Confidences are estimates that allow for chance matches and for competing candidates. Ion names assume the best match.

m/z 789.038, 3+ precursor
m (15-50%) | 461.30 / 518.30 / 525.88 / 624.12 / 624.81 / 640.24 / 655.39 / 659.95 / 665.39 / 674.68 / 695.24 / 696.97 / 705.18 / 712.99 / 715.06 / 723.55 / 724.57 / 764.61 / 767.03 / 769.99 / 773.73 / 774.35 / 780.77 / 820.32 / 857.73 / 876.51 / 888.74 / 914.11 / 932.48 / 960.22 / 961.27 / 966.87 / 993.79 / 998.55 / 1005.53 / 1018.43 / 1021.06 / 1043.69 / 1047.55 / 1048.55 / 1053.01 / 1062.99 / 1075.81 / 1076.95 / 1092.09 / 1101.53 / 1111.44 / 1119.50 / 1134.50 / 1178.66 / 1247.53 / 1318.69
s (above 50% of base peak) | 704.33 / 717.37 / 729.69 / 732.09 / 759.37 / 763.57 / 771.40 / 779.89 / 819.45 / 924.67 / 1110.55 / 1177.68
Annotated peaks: y6 819.45; b12(2+) 717.37; y5 704.33; b15(2+) 924.67; y8 1047.55; y4 518.30; b13(2+) 774.35; y6 isotope 820.32; b10 1247.53; b9 1134.50; b8 1005.53; b7 876.51; y7 932.48; b11(2+) 659.95; b11 1318.69; y3 461.30; y15-H2O(2+) 914.11; y5 isotope 705.18
Peptide: YVEENQLEELADLDWGQWK
Confidence in the match: 99%
Modified residues: none
Intensity explained: 31%
Bonds covered: 10 of 18
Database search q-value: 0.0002
Source protein: 2-carboxy-D-arabinitol-1-phosphatase (KP509_26G038700, A0A8T2RLU1)
Residues: 459-477

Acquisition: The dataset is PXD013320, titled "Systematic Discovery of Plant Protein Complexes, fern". The sample material stems from Ceratopteris richardii. Experimental condition: run type: fraction series; material: frond extract; extract: native extract, size exclusion chromatography. Digestion: trypsin. Spectrometer: Orbitrap Fusion. Fragment tolerance: 0.5 m/z.